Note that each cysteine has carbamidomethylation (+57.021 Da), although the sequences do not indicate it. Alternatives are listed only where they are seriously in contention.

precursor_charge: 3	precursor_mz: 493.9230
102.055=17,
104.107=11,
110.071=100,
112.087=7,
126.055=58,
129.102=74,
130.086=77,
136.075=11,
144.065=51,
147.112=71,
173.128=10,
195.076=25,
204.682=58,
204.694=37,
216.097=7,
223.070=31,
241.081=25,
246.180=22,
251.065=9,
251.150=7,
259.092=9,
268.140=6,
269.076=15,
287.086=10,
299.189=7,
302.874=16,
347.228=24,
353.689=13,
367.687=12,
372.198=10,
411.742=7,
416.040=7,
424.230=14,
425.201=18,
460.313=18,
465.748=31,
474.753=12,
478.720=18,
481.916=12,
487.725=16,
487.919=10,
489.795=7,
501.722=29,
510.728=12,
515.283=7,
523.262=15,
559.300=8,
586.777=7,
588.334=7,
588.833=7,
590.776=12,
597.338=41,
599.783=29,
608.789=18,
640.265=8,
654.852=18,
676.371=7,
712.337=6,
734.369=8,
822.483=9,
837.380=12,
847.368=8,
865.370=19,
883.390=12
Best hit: [Acetyl]-EDSQRPGAHLTVK, medium
Fragment assignments: 102.055 imm E, 110.071 imm H, 112.087 imm R-NH3, 129.102 y1-H2O, 130.086 y1-NH3, 144.065 a1, 147.112 y1, 216.097 internal SQ, 246.180 y2, 251.150 internal HL, 259.092 a2, 269.076 b2-H2O, 287.086 b2, 299.189 y5^2, 347.228 y3, 372.198 internal SQR, 411.742 y8^2, 460.313 y4, 487.919 precursor-H2O^3, 489.795 y9^2, 501.722 b9-H2O^2, 510.728 b9^2, 588.334 y11-H2O^2, 588.833 y11-NH3^2, 597.338 y11^2, 608.789 b11-H2O^2, 640.265 b5-H2O, 654.852 y12^2, 822.483 y8, 865.370 b8-H2O, 883.390 b8

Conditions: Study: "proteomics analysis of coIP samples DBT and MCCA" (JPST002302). Sample: Mus musculus. Recorded for this sample: treatment: anti-MCCA antibody pull-down. Protein cleavage by trypsin. Mass spectrometer Q Exactive, fragmentation HCD.